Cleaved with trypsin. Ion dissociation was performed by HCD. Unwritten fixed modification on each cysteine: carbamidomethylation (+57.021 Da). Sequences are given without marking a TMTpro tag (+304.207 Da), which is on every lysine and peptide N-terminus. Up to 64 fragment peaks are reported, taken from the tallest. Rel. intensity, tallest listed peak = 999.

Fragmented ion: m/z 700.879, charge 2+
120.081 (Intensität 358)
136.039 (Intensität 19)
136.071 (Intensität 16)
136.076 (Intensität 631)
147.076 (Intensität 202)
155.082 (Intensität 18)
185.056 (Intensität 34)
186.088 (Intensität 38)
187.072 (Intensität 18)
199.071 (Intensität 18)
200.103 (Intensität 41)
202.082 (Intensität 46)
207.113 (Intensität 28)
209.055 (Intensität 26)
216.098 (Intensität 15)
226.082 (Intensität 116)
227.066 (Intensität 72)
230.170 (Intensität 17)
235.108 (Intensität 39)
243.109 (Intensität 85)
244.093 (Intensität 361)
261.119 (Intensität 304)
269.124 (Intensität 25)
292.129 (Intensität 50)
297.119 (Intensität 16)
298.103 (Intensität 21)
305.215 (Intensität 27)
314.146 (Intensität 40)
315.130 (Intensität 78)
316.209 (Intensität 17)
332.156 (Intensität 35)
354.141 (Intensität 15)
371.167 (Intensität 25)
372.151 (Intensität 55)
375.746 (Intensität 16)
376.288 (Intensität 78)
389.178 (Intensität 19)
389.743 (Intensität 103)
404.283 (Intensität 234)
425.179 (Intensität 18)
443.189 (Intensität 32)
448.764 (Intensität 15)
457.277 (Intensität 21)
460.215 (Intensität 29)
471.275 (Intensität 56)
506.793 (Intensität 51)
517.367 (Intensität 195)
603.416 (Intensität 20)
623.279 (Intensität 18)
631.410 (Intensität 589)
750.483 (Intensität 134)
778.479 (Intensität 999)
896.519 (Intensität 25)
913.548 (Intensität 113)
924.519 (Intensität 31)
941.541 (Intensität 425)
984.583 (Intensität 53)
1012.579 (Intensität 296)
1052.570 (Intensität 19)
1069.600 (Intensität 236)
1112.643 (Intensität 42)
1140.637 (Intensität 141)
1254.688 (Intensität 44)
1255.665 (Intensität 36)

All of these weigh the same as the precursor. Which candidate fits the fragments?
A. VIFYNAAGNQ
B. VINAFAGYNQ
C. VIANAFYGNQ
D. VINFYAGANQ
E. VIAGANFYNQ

Answer: D

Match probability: 99%
Matched peaks:
y1: 147.076
y2: 261.119
y3: 332.156
y4: 389.178
y5: 460.215
y6: 623.279
b1: 404.283
b2: 517.367
b3: 631.410
b4: 778.479
b5: 941.541
b6: 1012.579
b7: 1069.600
b8: 1140.637
b9: 1254.688
y2-H2O: 243.109
y2-NH3: 244.093
y3-H2O: 314.146
y3-NH3: 315.130
y4-H2O: 371.167
y4-NH3: 372.151
y5-NH3: 443.189
b5-NH3: 924.519
b7-NH3: 1052.570
a1: 376.288
a3: 603.416
a4: 750.483
a5: 913.548
a6: 984.583
a8: 1112.643
int. AN: 186.088
int. AGA: 200.103
int. YA-CO: 207.113
int. YA: 235.108
int. YAG: 292.129
int. NFY: 425.179
imm. F: 120.081
imm. Y: 136.076
tag ion: 305.215